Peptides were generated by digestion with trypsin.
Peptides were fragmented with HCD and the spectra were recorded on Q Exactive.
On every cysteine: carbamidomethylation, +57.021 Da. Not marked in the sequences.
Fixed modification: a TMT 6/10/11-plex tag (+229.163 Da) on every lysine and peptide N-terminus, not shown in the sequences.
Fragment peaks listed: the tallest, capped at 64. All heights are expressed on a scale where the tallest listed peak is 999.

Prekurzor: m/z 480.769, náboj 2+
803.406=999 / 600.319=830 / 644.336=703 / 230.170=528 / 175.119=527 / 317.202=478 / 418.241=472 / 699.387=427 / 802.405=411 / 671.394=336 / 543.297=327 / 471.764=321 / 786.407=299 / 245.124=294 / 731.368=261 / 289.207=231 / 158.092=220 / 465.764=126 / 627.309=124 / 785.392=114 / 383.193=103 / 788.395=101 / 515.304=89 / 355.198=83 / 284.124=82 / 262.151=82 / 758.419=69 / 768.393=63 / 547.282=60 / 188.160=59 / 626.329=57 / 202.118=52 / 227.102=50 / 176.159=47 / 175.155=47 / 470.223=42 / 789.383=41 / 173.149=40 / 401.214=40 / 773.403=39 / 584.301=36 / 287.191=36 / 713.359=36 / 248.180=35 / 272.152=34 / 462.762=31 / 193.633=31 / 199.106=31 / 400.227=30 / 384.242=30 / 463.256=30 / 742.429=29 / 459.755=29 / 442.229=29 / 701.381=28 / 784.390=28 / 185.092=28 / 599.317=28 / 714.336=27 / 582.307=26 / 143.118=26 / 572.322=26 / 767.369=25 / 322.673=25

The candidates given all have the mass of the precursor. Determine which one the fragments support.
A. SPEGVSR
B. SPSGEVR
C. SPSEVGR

The answer is A. b and y ions matched to peaks: 10 for A, 6 for B and 6 for C.

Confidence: confident
Peak identities: 158.092 [y1-NH3] | 175.119 [y1] | 199.106 [internal PE-CO] | 227.102 [internal PE] | 230.170 [cleaved tag] | 245.124 [y2-NH3] | 262.151 [y2] | 284.124 [internal PEG] | 289.207 [a1] | 317.202 [b1] | 322.673 [y6^2+] | 383.193 [internal PEGV] | 400.227 [y4-H2O] | 401.214 [y4-NH3] | 418.241 [y4] | 470.223 [internal PEGVS] | 471.764 [parent-H2O^2+] | 515.304 [a3] | 543.297 [b3] | 547.282 [y5] | 572.322 [a4] | 582.307 [b4-H2O] | 600.319 [b4] | 626.329 [y6-H2O] | 627.309 [y6-NH3] | 644.336 [y6] | 671.394 [a5] | 699.387 [b5]